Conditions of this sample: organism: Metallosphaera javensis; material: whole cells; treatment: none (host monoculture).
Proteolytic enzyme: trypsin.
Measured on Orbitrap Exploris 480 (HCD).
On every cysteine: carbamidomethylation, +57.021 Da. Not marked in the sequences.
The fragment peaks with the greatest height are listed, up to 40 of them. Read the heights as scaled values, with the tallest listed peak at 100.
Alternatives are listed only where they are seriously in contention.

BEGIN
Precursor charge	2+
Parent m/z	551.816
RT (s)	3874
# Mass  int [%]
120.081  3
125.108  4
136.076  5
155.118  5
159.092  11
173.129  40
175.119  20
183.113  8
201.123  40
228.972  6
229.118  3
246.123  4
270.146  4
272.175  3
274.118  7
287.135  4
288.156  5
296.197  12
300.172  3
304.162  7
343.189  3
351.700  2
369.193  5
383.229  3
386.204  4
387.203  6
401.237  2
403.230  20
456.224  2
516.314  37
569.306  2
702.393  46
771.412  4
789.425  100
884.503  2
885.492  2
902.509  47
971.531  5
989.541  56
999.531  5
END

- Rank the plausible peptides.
  LSLSWLVER
Confidence in the match: confident

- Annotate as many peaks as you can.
  159.09 is imm(W), 173.13 is a2, 175.12 is y1, 183.11 is b2-H2O, 201.12 is b2, 229.12 is int. VE, 246.12 is int. SW-CO, 270.15 is int. SLS-H2O, 272.18 is int. WL-CO, 274.12 is int. SW, 287.14 is y2-NH3, 288.16 is int. SLS, 296.20 is b3-H2O, 300.17 is int. WL, 304.16 is y2, 343.19 is y5-NH3++, 351.70 is y5++, 369.19 is int. LSW-H2O, 383.23 is b4-H2O, 386.20 is y3-NH3, 387.20 is int. LSW, 401.24 is b4, 403.23 is y3, 516.31 is y4, 569.31 is b5-H2O, 702.39 is y5, 771.41 is y6-H2O, 789.43 is y6, 884.50 is y7-H2O, 902.51 is y7, 971.53 is y8-H2O, 989.54 is y8

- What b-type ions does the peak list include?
  b2 and b4.

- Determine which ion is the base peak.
  The annotation at m/z 789.425 is y6, which stands for the last 6 residues (SWLVER), charge 1+.

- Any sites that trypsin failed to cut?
  It has none.

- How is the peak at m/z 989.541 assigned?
  At m/z 989.541: y8, corresponding to the last 8 residues (SLSWLVER), charge 1+.